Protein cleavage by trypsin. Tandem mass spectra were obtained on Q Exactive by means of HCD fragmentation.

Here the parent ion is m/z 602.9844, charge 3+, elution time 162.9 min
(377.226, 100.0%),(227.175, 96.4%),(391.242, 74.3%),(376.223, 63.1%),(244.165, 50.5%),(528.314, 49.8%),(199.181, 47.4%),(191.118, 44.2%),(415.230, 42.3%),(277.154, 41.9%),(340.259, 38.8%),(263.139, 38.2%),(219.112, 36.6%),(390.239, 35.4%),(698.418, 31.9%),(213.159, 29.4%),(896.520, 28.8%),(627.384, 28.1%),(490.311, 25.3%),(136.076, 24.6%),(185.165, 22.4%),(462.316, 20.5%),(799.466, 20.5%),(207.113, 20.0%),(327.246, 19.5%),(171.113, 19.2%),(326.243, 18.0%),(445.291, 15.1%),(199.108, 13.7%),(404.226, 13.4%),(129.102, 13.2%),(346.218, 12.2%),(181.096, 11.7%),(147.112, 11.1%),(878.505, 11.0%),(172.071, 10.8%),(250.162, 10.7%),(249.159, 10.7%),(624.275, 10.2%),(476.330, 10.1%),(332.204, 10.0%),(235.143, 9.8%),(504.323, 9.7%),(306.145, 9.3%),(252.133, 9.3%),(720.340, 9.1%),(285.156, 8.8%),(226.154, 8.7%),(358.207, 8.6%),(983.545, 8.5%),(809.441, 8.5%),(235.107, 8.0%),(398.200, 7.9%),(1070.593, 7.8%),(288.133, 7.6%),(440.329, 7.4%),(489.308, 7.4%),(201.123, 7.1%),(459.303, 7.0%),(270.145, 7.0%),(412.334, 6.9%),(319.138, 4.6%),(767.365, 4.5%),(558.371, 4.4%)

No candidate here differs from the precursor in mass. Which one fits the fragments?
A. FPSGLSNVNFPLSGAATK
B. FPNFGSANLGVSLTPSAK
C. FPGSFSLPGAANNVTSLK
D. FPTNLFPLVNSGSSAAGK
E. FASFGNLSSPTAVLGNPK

Option E. The number of matched b and y ions is 2 for A, 1 for B, 1 for C, 1 for D and 14 for E.

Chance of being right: 0.99
Annotation: 147.112 (y1), 244.165 (y2), 358.207 (y3), 415.230 (y4), 528.314 (y5), 627.384 (y6), 698.418 (y7), 799.466 (y8), 896.520 (y9), 983.545 (y10), 1070.593 (y11), 219.112 (b2), 306.145 (b3), 624.275 (b6), 129.102 (y1-H2O), 226.154 (y2-H2O), 398.200 (y4-NH3), 878.505 (y9-H2O), 288.133 (b3-H2O), 720.340 (b7-NH3), 191.118 (a2), 252.133 (int PTA-H2O), 270.145 (int PTA), 285.156 (int GNL), 319.138 (int FGN)